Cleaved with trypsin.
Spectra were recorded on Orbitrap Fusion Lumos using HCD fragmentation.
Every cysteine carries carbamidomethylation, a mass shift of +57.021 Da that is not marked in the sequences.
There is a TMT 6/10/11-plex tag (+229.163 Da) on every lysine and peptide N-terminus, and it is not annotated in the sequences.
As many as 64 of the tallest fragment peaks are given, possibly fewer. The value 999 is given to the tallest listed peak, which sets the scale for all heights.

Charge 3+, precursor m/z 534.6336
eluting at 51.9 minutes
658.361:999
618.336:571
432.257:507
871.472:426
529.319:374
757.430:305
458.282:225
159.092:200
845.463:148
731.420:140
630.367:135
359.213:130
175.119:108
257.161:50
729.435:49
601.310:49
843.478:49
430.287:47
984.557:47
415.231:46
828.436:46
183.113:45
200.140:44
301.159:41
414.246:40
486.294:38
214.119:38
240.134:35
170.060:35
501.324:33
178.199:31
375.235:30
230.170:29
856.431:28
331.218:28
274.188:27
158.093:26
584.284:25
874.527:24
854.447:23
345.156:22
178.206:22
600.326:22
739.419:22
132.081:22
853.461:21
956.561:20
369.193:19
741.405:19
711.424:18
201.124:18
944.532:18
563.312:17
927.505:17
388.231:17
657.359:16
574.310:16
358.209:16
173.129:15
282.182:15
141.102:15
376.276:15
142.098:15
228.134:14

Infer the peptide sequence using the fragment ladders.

Neutral precursor mass: 1600.879 Da, from m/z 534.6336 at charge 3+.

y-ion ladder, read starting at the C-terminus, from H2O plus a proton (19.018):
y1 175.119: +156.101 = R
y2 274.188: +99.069 = V
y3 375.235: +101.047 = T
y4 432.257: +57.022 = G
y5 618.336: +186.079 = W
y6 731.420: +113.084 = L/I
y7 845.463: +114.043 = N
y8 944.532: +99.069 = V
From the last y ion to the whole peptide (MH+): 657.35 = a stretch that the mass alone does not identify

b series read N-terminus first; origin at a proton (1.007):
b1 359.213: +358.206 = E with the terminal +229.16
b2 458.282: +99.069 = V
b3 529.319: +71.037 = A
b4 658.361: +129.042 = E
b5 757.430: +99.069 = V
b6 871.472: +114.042 = N
b7 984.557: +113.085 = L/I

The peptide comes out as EVAEVNLWGTVR, calculated mass 1600.878 Da. Note that the steps do not separate L from I.

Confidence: 0.99
Ions assigned: y1-NH3 at 158.093, imm(W) at 159.092, internal-TV-CO at 173.129, y1 at 175.119, internal-TV-H2O at 183.113, internal-NL-CO at 200.140, internal-TV at 201.124, internal-VN at 214.119, internal-NL at 228.134, intact tag at 230.170, y2-NH3 at 257.161, y2 at 274.188, y5-NH3²⁺ at 301.159, a1 at 331.218, internal-WGT at 345.156, y3-NH3 at 358.209, b1 at 359.213, y3 at 375.235, y4-H2O at 414.246, y4-NH3 at 415.231, a2 at 430.287, y4 at 432.257, b2 at 458.282, a3 at 501.324, b3 at 529.319, y5-H2O at 600.326, y5-NH3 at 601.310, y5 at 618.336, a4 at 630.367, b4 at 658.361, a5 at 729.435, y6 at 731.420, b5-H2O at 739.419, b5 at 757.430, y7-NH3 at 828.436, a6 at 843.478, y7 at 845.463, b6-H2O at 853.461, b6-NH3 at 854.447, b6 at 871.472, y8-NH3 at 927.505, y8 at 944.532, a7 at 956.561, b7 at 984.557